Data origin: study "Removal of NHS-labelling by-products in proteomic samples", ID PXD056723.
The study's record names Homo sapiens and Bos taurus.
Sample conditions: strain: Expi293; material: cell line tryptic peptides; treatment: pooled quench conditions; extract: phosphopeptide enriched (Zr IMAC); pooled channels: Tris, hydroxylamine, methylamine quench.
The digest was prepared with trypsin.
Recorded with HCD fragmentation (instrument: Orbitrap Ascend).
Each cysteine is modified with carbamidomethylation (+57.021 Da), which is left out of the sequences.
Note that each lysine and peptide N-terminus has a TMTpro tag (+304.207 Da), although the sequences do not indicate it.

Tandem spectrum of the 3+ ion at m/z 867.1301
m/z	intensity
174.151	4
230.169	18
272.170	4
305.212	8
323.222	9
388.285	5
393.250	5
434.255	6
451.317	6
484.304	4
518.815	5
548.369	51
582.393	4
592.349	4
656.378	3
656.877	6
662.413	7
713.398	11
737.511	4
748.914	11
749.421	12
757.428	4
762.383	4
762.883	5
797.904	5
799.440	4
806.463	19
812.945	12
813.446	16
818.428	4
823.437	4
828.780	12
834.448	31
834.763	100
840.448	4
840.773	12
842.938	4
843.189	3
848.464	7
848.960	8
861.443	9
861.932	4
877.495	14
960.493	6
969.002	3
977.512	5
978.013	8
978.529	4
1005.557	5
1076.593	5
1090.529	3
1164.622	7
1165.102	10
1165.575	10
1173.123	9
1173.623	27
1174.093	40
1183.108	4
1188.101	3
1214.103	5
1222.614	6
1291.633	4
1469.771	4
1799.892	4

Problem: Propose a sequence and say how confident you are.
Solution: KTES(ph)FQNAQAGSNPK, 90%

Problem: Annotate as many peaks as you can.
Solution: 305.212 is intact tag, 451.317 is y1+, 484.304 is b3++, 518.815 is b4-H3PO4++, 548.369 is y2+, 592.349 is b5-H3PO4++, 656.378 is b6-H3PO4++, 662.413 is y3+, 713.398 is b7-H3PO4++, 737.511 is b1+, 748.914 is b8-H3PO4++, 749.421 is b8-H3PO4++ isotope, 762.383 is b7++, 762.883 is b7++ isotope, 797.904 is b8++, 806.463 is y5+, 812.945 is b9-H3PO4++, 813.446 is b9-H3PO4++ isotope, 848.464 is b10-H3PO4++, 848.960 is b10-H3PO4++ isotope, 861.443 is precursor-NH3+++, 861.932 is b9++, 877.495 is y6+, 977.512 is b13-H3PO4++, 978.013 is b13-H3PO4++ isotope, 1005.557 is y7+, 1076.593 is y8+

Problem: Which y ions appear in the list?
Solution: y1, y2, y3, y5, y6, y7 and y8.

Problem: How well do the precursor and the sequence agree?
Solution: +2.3 ppm, based on a calculated m/z of 867.1281.

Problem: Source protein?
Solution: A-kinase anchor protein 1, mitochondrial (AKAP1, Q92667, Homo sapiens), residues 589 to 603.

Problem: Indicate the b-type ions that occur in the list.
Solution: b1, b3, b7, b8 and b9.